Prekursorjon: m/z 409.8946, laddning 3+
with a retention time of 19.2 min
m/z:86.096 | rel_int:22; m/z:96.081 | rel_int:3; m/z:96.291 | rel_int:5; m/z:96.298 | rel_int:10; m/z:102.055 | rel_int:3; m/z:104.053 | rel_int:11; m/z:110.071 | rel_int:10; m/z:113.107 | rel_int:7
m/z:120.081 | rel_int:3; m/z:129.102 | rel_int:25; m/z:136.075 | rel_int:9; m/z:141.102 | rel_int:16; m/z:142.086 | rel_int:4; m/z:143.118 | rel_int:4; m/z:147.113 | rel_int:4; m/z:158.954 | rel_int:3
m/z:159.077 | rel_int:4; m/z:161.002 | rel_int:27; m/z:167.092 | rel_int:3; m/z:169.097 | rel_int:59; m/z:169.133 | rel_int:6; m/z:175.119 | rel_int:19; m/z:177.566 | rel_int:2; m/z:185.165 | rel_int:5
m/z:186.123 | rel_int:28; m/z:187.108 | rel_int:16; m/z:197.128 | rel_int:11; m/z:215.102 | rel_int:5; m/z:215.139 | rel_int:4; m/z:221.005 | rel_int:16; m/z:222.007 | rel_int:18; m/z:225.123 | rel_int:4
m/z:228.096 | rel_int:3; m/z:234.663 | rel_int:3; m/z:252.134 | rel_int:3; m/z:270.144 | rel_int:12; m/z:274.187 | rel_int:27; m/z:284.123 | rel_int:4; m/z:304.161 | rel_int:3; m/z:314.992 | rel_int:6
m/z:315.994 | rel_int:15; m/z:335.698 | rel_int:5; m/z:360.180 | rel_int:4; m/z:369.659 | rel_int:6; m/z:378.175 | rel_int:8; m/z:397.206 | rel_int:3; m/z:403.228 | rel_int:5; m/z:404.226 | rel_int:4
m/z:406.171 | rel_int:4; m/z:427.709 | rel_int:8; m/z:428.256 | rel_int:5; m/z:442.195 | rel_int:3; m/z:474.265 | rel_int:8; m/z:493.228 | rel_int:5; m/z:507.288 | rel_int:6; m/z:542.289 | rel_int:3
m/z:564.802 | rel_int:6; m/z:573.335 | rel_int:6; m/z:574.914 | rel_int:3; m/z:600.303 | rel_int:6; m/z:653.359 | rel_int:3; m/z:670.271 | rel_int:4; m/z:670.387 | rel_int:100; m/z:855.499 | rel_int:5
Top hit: VDGTK(cam)PVAEVR
Reliability: 90%
Other possibilities: none in contention
Share of listed intensity explained: 34% | Backbone bonds with an ion: 9 of 10 | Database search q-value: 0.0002 | Protein's organism: Escherichia coli | Order not fixed by the main ion series: G3-T4
Peak assignments: 175.119 y1 +R | 274.187 y2 +V | 403.228 y3 +E | 474.265 y4 +A | 573.335 y5 +V | 670.387 y6 +P | 335.698 y6++ | 855.499 y7 +K(cam) | 428.256 y7++ | 507.288 y9++ +GT | 564.802 y10++ +D | 215.102 b2 +VD | 653.359 y6-NH3 | 187.108 a2 | 397.206 internal PVAE | 102.055 imm(E)

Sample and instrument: The sample comes from Escherichia coli. Protease: trypsin. These are HCD spectra acquired on Q Exactive.